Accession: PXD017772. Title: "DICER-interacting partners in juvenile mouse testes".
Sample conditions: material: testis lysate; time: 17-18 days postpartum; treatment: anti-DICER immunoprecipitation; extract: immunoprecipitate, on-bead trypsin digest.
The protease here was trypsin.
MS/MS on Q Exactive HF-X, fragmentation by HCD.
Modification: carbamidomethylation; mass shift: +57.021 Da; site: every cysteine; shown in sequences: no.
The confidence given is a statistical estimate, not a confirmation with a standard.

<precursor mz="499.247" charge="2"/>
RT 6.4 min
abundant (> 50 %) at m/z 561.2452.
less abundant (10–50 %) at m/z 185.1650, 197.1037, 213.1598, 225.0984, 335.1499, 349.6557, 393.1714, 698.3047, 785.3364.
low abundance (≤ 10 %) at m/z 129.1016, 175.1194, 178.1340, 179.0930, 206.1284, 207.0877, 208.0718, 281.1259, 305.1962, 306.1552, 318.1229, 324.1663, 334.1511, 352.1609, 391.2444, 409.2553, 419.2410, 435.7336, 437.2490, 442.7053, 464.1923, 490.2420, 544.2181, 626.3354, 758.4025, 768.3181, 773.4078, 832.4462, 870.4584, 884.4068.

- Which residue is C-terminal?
  Arginine, i.e. R.

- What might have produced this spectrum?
  LVSHPECR [very strong]

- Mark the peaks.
  175.1194: y1, 185.1650: a2, 197.1037: internal-SH-28, 207.0877: internal-SH-18, 213.1598: b2, 225.0984: internal-SH, 281.1259: y4^2+, 306.1552: internal-VSH-18, 318.1229: y2-17, 324.1663: internal-VSH, 335.1499: y2, 349.6557: y5^2+, 393.1714: y6^2+, 409.2553: a4, 419.2410: b4-18, 437.2490: b4, 442.7053: y7^2+, 464.1923: y3, 490.2420: precursor-18^2+, 544.2181: y4-17, 561.2452: y4, 698.3047: y5, 785.3364: y6, 884.4068: y7

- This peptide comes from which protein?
  Rac GTPase-activating protein 1 (Racgap1, Q9WVM1), residues 322 to 329.

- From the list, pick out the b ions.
  b2 and b4.

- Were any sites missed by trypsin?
  Missed sites: 0.

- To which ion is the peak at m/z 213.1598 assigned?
  The peak at m/z 213.1598 is the ion b2, which here means the first 2 residues (LV), charge 1+.